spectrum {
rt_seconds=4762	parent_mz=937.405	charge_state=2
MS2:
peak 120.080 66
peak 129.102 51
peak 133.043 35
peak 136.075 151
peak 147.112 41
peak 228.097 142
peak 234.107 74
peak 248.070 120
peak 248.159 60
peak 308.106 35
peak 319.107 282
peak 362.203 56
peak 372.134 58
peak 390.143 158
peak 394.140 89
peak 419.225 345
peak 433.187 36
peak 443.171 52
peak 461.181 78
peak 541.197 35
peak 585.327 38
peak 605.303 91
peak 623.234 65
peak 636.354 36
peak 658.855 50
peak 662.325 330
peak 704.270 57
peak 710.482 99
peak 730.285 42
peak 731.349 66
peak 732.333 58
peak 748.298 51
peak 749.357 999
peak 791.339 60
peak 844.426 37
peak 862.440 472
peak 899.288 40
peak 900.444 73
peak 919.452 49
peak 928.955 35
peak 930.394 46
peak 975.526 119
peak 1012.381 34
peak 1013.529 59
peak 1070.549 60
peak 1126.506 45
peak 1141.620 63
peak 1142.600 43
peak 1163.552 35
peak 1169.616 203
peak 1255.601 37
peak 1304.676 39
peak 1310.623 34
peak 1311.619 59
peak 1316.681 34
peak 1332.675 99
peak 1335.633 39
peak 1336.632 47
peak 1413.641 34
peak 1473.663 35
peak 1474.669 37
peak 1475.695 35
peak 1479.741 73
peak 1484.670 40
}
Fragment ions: 129.102 = y1-H2O+, 133.043 = imm(C(cam)), 147.112 = y1+, 248.070 = b2+, 248.159 = y2+, 319.107 = b3+, 362.203 = y3+, 372.134 = b4-H2O+, 390.143 = b4+, 419.225 = y4+, 433.187 = a5+, 443.171 = b5-H2O+, 461.181 = b5+, 605.303 = y5+, 662.325 = y6+, 730.285 = b8-H2O+, 731.349 = y7-H2O+, 732.333 = y7-NH3+, 748.298 = b8+, 749.357 = y7+, 844.426 = y8-H2O+, 862.440 = y8+, 899.288 = b9+, 975.526 = y9+, 1413.641 = y13+, 1484.670 = y14+
Assignment: SC(+57.02)AAAGTEC(+47.98)LISGWGNTK
Match confidence: 0.90
Alternatives: none
Molecular formula: C75H120N22O30S2
Theoretical neutral mass: 1872.7982 Da
Cleavages seen: 14 of 17
Source protein: Trypsin (P00761)
Position in protein: 116-133
Precursor neutral mass: 1872.795 Da

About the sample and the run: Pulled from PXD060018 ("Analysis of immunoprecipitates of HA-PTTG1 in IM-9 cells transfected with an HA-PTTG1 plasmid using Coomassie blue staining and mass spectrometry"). Source species: Homo sapiens. Conditions of this sample: strain: IM-9; material: cells; genotype: overexpression of HA-PTTG1; treatment: anti-HA immunoprecipitation (bait HA-PTTG1); extract: anti-HA agarose immunoprecipitate, SDS-PAGE gel bands. Enzymatic digestion was performed using trypsin. Fragmentation: HCD; instrument: LTQ Orbitrap.